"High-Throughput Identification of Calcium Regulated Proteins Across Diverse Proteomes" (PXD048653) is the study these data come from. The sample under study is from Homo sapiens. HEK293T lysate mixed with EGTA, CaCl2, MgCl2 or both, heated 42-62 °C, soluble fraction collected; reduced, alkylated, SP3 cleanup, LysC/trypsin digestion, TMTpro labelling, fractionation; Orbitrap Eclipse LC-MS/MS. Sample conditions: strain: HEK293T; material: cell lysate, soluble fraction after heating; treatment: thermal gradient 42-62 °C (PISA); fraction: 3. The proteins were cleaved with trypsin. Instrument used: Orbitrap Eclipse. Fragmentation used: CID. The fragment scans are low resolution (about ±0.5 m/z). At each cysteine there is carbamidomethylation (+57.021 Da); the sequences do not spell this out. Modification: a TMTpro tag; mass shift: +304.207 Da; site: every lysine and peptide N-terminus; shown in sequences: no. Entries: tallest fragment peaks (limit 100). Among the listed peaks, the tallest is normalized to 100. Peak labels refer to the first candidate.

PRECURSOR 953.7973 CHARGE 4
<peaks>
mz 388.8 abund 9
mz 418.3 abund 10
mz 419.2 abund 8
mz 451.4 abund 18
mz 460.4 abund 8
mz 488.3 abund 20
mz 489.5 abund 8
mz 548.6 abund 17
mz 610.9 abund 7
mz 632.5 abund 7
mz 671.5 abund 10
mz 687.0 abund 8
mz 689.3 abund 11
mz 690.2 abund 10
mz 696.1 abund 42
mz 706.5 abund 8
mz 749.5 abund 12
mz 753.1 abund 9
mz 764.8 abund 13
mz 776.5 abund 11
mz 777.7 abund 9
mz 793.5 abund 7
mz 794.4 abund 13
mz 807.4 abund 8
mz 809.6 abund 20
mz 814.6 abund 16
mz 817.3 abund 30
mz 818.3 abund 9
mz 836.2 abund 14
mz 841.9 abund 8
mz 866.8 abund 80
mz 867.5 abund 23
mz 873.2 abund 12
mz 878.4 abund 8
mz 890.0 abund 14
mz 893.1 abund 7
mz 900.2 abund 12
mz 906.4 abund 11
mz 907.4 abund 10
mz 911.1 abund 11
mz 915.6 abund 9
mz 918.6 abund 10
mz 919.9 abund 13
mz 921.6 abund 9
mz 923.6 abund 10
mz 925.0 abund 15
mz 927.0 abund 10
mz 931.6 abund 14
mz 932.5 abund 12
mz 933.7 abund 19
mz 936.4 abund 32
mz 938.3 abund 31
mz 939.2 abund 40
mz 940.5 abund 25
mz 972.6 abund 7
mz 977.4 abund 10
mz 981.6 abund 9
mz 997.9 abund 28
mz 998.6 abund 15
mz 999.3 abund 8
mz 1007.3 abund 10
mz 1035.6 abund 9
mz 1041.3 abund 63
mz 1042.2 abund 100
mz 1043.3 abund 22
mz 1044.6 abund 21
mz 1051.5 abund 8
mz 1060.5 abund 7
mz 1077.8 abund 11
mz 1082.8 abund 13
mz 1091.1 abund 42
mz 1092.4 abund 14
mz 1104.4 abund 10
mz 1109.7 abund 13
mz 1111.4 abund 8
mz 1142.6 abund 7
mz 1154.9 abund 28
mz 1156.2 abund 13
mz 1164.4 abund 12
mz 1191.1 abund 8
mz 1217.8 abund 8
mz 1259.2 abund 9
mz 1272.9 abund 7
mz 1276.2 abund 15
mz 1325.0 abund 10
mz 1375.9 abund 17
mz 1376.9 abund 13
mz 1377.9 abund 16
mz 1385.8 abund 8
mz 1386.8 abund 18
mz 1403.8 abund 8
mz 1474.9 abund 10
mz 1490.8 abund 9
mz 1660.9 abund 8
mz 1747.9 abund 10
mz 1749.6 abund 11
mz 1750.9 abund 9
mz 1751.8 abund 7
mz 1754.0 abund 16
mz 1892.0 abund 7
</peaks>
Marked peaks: 451.4 = y1, 548.6 = y2, 1109.7 = y4, 814.6 = y9 2+, 997.9 = y13 2+, 1041.3 = y14 2+, 1091.1 = y15 2+, 1154.9 = y16 2+, 1325.0 = y19 2+, 418.3 = b1, 938.3 = b5, 1035.6 = b6, 632.5 = b8 2+, 817.3 = b11 2+, 866.8 = b12 2+, 936.4 = b14-H2O 2+
Sequence: LPM[+15.9949]LYPEVIQQVSAPVVTSTTQEKPK (very strong, 99%)
PTMs: oxidation on M3
Chemical formula: C154[13C]21H290N34[15N]6O50S
Calculated mass: 3811.1627 Da
Error: -0.7 ppm
Intensity explained: 28%
Bond coverage: 13 of 25
Protein match: Dual E2 ubiquitin-conjugating enzyme/E3 ubiquitin-protein ligase BIRC6 (BIRC6, Q9NR09)
Location: 4087-4112
Taxon: Homo sapiens
Neutral mass: 3811.160 Da
Residues whose order the peaks leave open: P2-Y5, I9-Q10, A14-V17, T18-Q22, E23-K24